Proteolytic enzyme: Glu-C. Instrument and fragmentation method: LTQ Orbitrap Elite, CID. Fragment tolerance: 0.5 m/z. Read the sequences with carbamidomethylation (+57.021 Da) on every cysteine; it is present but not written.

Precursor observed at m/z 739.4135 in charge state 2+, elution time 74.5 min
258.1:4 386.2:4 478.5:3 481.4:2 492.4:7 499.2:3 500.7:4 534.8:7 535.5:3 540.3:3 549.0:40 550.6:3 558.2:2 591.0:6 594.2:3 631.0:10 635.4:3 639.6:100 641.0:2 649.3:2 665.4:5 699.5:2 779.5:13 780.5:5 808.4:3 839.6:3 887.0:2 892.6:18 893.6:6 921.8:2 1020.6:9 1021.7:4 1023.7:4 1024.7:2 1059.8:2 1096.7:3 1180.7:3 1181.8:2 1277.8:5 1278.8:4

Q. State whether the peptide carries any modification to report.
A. No, none.

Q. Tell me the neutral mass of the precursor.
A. The value is 1476.812 Da, the product of (m/z − 1.00728) and 2.

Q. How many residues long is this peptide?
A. The peptide is 12 residues long.

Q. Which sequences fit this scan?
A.
1. SLPCKINTRLLY 99%

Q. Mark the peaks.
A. y5 = 665.4 | y6 = 779.5 | y7 = 892.6 | y8 = 1020.6 | y9 = 1180.7 | y9^2 = 591.0 | y10 = 1277.8 | y10^2 = 639.6 | b6 = 699.5 | y6 isotope = 780.5 | y7 isotope = 893.6 | y8 isotope = 1021.7 | y9 isotope = 1181.8

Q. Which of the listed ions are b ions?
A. b6.